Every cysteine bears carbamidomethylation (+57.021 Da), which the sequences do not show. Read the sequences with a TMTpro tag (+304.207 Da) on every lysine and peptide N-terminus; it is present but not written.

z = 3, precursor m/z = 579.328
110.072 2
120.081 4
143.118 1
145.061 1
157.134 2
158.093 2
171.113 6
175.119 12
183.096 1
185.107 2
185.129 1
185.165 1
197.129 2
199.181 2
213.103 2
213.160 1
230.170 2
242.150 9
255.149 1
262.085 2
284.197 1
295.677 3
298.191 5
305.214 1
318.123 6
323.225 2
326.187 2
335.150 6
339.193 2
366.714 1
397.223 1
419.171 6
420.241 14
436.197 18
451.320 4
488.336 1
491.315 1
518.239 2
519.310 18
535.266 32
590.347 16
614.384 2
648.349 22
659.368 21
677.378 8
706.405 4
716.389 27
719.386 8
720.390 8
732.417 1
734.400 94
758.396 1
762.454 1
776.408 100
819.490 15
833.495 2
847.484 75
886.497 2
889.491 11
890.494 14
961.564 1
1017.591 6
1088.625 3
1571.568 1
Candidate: DVASGLIGALVTCR
Est. probability: 99%
Mods: only the fixed ones; Chemical formula: C68[13C]7H131N19[15N]2O23S; Calculated mass: 1734.9623 Da; Matched intensity: 88%; Bond coverage: 13 of 13; Protein match: Ceruloplasmin-like (LOC103065273, A0A9F2RBC3); Location: 190-203; Organism: Python bivittatus
Explained peaks: y7 776.408; b5 734.400; b6 847.484; y4 535.266; b5-18 716.389; y5 648.349; b4-18 659.368; b2 519.310; y3 436.197; b3 590.347; a6 819.490; b1 420.241; y1 175.119; y8 889.491; internal-IGA 242.150; b4 677.378; y6 719.386; y2-17 318.123; b8 1017.591; internal-VA 171.113; y2 335.150; y3-17 419.171; a5 706.405; b9 1088.625; y4-17 518.239; internal-TC 262.085; y1-17 158.093; internal-AL-28 157.134; a2 491.315; internal-VA-28 143.118; internal-GLI 284.197; tag ion 305.214; internal-LV 213.160; y7-18 758.396; internal-LV-28 185.165; internal-AL 185.129; internal-SG 145.061

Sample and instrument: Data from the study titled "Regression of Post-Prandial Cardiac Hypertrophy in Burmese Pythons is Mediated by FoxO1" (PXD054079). Biological source: Python bivittatus. The study asks how post-prandial cardiac hypertrophy in Burmese pythons regresses during fasting after a meal. Python ventricular tissue from several feeding timepoints (2 pythons per timepoint, 2 preparations per ventricle) was profiled by TMT-based proteomics alongside transcriptomics, and FoxO1 function was tested in cultured cardiomyocytes treated with post-fed python plasma. The enzyme used for digestion was trypsin. Acquisition instrument: Q Exactive HF-X. Fragments with a clear isotope pattern were recalculated as singly charged ions.